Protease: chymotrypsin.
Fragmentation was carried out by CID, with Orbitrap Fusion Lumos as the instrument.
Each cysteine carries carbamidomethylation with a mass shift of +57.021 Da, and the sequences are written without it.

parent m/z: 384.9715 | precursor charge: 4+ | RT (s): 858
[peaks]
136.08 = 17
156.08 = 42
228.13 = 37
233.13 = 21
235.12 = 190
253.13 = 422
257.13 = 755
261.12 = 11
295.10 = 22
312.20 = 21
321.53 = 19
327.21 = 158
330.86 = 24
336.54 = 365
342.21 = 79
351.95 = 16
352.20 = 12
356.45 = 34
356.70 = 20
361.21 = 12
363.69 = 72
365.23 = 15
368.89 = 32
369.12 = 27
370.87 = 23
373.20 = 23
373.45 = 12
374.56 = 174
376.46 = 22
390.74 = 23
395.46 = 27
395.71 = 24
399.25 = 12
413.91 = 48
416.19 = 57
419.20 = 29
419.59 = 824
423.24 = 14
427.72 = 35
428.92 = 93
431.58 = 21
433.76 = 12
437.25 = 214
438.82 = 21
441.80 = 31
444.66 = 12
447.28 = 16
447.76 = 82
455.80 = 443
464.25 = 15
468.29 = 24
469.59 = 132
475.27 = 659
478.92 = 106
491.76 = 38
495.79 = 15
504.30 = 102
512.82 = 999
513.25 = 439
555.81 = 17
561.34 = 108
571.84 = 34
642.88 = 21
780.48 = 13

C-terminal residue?
H (histidine).

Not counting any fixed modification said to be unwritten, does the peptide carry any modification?
None.

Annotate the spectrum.
156.08: y_1, 253.13: y_2, 416.19: y_3, 513.25: y_4, 257.13: y_4²⁺, 363.69: y_6²⁺, 491.76: y_9²⁺, 555.81: y_10²⁺, 370.87: y_10³⁺, 437.25: y_12³⁺, 475.27: y_13³⁺, 356.70: y_13⁴⁺, 228.13: b_2, 455.80: b_9²⁺, 512.82: b_10²⁺, 342.21: b_10³⁺, 561.34: b_11²⁺, 374.56: b_11³⁺, 642.88: b_12²⁺, 428.92: b_12³⁺, 235.12: y_2-H2O, 447.28: b_9-NH3²⁺, 504.30: b_10-NH3²⁺, 233.13: PY-CO internal, 261.12: PY internal, 136.08: immonium Y

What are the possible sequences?
INAKKAKGVNPYPH, probability 99%